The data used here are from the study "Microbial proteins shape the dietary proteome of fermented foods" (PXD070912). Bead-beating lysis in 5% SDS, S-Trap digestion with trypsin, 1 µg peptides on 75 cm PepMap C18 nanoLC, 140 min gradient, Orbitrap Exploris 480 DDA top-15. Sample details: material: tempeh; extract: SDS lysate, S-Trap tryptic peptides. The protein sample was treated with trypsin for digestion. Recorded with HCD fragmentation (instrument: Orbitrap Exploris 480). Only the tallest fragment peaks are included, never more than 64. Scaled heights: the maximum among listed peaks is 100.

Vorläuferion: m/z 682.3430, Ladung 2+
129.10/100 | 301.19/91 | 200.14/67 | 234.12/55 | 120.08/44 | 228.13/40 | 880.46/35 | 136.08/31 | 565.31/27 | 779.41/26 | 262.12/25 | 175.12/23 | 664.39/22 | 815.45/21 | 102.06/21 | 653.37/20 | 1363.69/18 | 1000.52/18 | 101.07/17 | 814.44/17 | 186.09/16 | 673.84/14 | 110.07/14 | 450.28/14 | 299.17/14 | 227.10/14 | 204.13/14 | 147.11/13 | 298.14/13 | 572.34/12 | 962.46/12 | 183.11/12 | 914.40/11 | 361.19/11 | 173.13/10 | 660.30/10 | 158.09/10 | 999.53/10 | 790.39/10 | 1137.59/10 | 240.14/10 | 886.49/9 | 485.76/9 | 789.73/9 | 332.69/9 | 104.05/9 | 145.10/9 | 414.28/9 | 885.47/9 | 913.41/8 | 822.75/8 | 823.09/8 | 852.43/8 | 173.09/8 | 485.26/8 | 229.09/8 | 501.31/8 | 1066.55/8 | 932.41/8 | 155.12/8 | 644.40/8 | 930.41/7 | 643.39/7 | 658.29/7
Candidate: PEASVTDVDFKR [99%]
Formula: C59H94N16O21
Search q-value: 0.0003
Precursor neutral mass: 1362.671 Da
Stretches of unproven order: P1-E2, S4-V5, D7-V8, F10-K11
Fragment matches: 120.08 -> imm F, 880.46 -> y7, 565.31 -> y4, 779.41 -> y6, 175.12 -> y1, 102.06 -> imm E, 1363.69 -> precursor, 673.84 -> precursor-NH3 2+, 450.28 -> y3, 227.10 -> b2, 298.14 -> b3, 914.40 -> b9, 158.09 -> y1-NH3, 1137.59 -> y10, 1066.55 -> y9